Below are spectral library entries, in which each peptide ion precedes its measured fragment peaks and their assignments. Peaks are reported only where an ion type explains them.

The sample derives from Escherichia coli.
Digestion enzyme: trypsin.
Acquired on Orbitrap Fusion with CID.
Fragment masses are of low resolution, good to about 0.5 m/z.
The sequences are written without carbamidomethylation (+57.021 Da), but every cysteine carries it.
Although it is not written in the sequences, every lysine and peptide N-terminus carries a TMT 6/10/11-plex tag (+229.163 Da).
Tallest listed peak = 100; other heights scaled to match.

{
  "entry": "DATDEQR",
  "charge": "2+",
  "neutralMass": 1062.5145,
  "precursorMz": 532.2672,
  "data": [[889.53, 14.4, "b(6)"], [761.23, 100.0, "b(5)"], [719.41, 19.9, "y(6)"], [648.27, 26.6, "y(5)"], [632.20, 99.0, "b(4)"], [523.11, 90.2, "p-H2O++"], [517.39, 17.7, "b(3)"], [432.06, 85.4, "y(3)"], [416.29, 35.8, "b(2)"], [388.27, 31.5, "a(2)"], [303.19, 73.6, "y(2)"]]
}
Estimated probability: 90%

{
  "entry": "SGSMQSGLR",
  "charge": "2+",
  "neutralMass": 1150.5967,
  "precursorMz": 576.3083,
  "data": [[977.46, 35.7, "b(8)"], [949.44, 11.7, "a(8)"], [864.37, 40.6, "b(7)"], [846.32, 6.1, "b(7)-H2O"], [835.33, 24.4, "y(8)"], [807.32, 19.0, "b(6)"], [720.24, 28.4, "b(5)"], [691.24, 6.0, "y(6)"], [592.22, 10.9, "b(4)"], [567.21, 100.0, "p-H2O++"], [560.22, 21.4, "y(5)"], [543.32, 8.9, "y(5)-NH3"], [432.31, 8.4, "y(4)"], [415.13, 12.1, "y(4)-NH3"], [317.29, 8.5, "b(1)"], [175.05, 8.4, "y(1)"]]
}
Estimated probability: 99%

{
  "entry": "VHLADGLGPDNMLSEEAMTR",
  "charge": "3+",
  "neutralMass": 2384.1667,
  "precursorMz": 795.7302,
  "data": [[1450.61, 23.4, "y(13)"], [1393.60, 21.0, "y(12)"], [1181.52, 23.0, "y(10)"], [1067.44, 29.7, "y(9)"], [1046.93, 16.0, "b(18)-NH3++ or b(18)-H2O++"], [993.49, 14.4, "b(8) iso1"], [992.63, 38.1, "b(8)"], [989.93, 29.3, "b(17)++"], [936.38, 85.4, "y(8)"], [935.51, 60.8, "b(7)"], [868.46, 42.3, "y(16)++"], [824.29, 23.4, "y(7) iso1"], [823.30, 81.3, "y(7)"], [822.54, 38.7, "b(6)"], [781.92, 45.2, "b(13)++"], [765.40, 37.1, "b(5)"], [736.42, 16.8, "y(6)"], [725.77, 79.7, "y(13)++"], [725.26, 100.0, "b(12)++"], [716.50, 20.9, "b(12)-H2O++"], [697.35, 64.9, "y(12)++"], [688.23, 18.0, "y(12)-H2O++"], [659.94, 58.2, "b(11)++"], [496.74, 25.4, "b(8)++"]]
}
Estimated probability: 99%